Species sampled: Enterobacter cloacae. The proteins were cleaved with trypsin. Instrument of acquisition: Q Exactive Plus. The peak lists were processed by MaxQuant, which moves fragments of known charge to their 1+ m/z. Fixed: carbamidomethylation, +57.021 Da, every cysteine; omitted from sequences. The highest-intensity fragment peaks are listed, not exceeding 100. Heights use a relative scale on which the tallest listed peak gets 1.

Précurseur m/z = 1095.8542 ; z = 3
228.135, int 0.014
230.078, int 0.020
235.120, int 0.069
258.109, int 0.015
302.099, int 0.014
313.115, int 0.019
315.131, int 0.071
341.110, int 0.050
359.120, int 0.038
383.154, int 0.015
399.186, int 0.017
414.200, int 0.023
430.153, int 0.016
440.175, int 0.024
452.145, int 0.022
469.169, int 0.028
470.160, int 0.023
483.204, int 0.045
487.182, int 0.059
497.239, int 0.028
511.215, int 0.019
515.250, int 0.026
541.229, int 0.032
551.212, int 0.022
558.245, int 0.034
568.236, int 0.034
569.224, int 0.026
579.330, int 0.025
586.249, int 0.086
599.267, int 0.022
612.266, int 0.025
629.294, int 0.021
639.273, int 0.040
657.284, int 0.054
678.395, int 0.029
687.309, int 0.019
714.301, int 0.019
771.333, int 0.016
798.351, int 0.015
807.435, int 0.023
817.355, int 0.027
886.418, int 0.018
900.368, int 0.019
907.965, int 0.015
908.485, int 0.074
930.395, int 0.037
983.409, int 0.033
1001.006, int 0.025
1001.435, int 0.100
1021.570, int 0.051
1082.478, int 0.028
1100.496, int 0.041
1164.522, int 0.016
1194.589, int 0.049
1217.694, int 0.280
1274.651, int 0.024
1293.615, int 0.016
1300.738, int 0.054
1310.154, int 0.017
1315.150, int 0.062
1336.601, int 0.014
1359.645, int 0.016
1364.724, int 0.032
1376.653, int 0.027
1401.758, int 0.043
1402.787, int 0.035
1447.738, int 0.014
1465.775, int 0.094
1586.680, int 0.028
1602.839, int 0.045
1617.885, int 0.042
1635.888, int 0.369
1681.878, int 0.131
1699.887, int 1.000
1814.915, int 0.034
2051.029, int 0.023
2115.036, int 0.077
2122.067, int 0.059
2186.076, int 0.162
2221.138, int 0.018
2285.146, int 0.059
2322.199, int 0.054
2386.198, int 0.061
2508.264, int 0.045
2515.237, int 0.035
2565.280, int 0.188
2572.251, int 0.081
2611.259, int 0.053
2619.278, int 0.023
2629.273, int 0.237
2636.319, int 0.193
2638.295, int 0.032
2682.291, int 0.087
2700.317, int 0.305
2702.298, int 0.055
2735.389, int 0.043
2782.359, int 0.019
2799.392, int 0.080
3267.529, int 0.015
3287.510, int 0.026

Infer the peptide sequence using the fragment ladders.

At charge 3+, a precursor m/z of 1095.8542 gives a neutral mass of 3284.541 Da.

y ions: C-terminus first, starting mass water plus a proton (19.018):
y ion 579.330: +560.312 = a gap, left open
y ion 678.395: +99.065 = V
y ion 807.435: +129.040 = E
y ion 908.485: +101.050 = T
y ion 1021.570: +113.085 = L/I
y ion 1217.694: +196.124 = perhaps P + V (order unknown)
y ion 1364.724: +147.030 = M(+15.99)
y ion 1465.775: +101.051 = T
y ion 1602.839: +137.064 = H
y ion 1699.887: +97.048 = P
y ion 1814.915: +115.028 = D
y ion 2115.036: +300.121 = perhaps H + Y, or N + W (order unknown)
y ion 2186.076: +71.040 = A
y ion 2285.146: +99.070 = V
y ion 2386.198: +101.052 = T
y ion 2515.237: +129.039 = E
y ion 2572.251: +57.014 = G
y ion 2629.273: +57.022 = G
y ion 2700.317: +71.044 = A
y ion 2799.392: +99.075 = V
MH+ - last y ion: 486.16 = a gap, left open

Start at 1.007 (a proton) and follow the b series from the N-terminus:
b ion 230.078: +229.071 = perhaps D + N (order unknown)
b ion 359.120: +129.042 = E
b ion 487.182: +128.062 = Q
b ion 586.249: +99.067 = V
b ion 657.284: +71.035 = A
b ion 714.301: +57.017 = G
b ion 771.333: +57.032 = G
b ion 900.368: +129.035 = E
b ion 1100.496: +200.128 = perhaps L/I + S, or T + V (order unknown)
b ion 1586.680: +486.184 = a gap, left open

Result: <gap 229.071>EQVAGGETVA<gap 300.121>DPHTM[Oxidation]<gap 196.124>LTEV<gap 560.312>, incomplete where a mass is shown. Leu and Ile weigh the same, so both are written L.

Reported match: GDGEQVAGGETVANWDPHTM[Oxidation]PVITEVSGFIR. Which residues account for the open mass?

GDG weighs 229.070, for the gap of 229.071.
NW weighs 300.122, for the gap of 300.121.
PV weighs 196.121, for the gap of 196.124.
SGFIR weighs 560.307, for the gap of 560.312.
Total: 3284.541 Da calculated, 3284.541 Da from the precursor.

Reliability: 99%
Fragment annotation: int. QV 228.135 | b3 230.078 | int. PH 235.120 | int. EQ 258.109 | int. DGE 302.099 | int. GEQ 315.131 | b4-H2O 341.110 | b4 359.120 | int. GEQV 414.200 | b5-H2O 469.169 | b5-NH3 470.160 | int. PHTM[Oxidation] 483.204 | b5 487.182 | b6-H2O 568.236 | b6-NH3 569.224 | y5 579.330 | b6 586.249 | a7 629.294 | b7-H2O 639.273 | b7 657.284 | y6 678.395 | b8 714.301 | b9 771.333 | y7 807.435 | b10 900.368 | y16++ 907.965 | y8 908.485 | b11-H2O 983.409 | y17++ 1001.006 | y9 1021.570 | b12-H2O 1082.478 | b12 1100.496 | y11 1217.694 | y12-CH4SO 1300.738 | y24++ 1315.150 | y12 1364.724 | y13 1465.775 | b16 1586.680 | y14 1602.839 | y15-CH4SO 1635.888 | y15-H2O 1681.878 | y15 1699.887 | y16 1814.915 | y18-CH4SO 2051.029 | y18 2115.036 | y19-CH4SO 2122.067 | y19 2186.076 | y20-CH4SO 2221.138 | y20 2285.146 | y21-CH4SO 2322.199 | y21 2386.198 | y23-CH4SO 2508.264 | y22 2515.237 | y24-CH4SO 2565.280 | y23 2572.251 | y24-H2O 2611.259 | y24 2629.273 | y25-CH4SO 2636.319 | y25-H2O 2682.291 | y25 2700.317 | y26-CH4SO 2735.389 | y26-NH3 2782.359 | y26 2799.392